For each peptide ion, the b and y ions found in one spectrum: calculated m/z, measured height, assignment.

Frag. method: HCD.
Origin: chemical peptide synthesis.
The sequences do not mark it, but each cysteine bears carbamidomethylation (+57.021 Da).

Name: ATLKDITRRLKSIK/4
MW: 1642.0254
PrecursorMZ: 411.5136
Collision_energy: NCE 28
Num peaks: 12
147.1128 13 y1
173.0921 12 b2
372.2521 36 y9+++
410.5945 6 y10+++
453.2928 34 y11+++
490.9875 100 y12+++
499.6472 13 b13+++
524.6700 49 y13+++
529.2980 8 b5
557.8746 5 y9++
615.3881 16 y10++
679.4355 14 y11++

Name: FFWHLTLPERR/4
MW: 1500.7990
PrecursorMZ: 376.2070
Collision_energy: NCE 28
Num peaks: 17
166.1137 8 y2++
175.1190 9 y1
279.1613 8 y4++
295.1441 2 b2
331.2201 7 y2
335.7034 5 y5++
341.2016 65 y8+++
386.2272 26 y6++
403.2280 29 y9+++
442.7693 64 y7++
452.2508 27 y10+++
511.2987 100 y8++
557.3154 8 y4
604.3384 18 y9++
670.3995 1 y5
771.4471 4 y6
884.5312 2 y7

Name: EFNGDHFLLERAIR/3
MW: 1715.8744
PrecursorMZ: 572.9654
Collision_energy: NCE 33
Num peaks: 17
175.1190 19 y1
258.1743 8 y4++
277.1183 8 b2
288.2030 2 y2
322.6956 2 y5++
359.2401 5 y3
379.2376 8 y6++
435.7796 16 y7++
509.3138 38 y8++
515.3412 4 y4
577.8433 100 y9++
635.3568 16 y10++
663.8675 58 y11++
720.8890 87 y12++
757.4679 1 y6
794.4232 8 y13++
870.5519 1 y7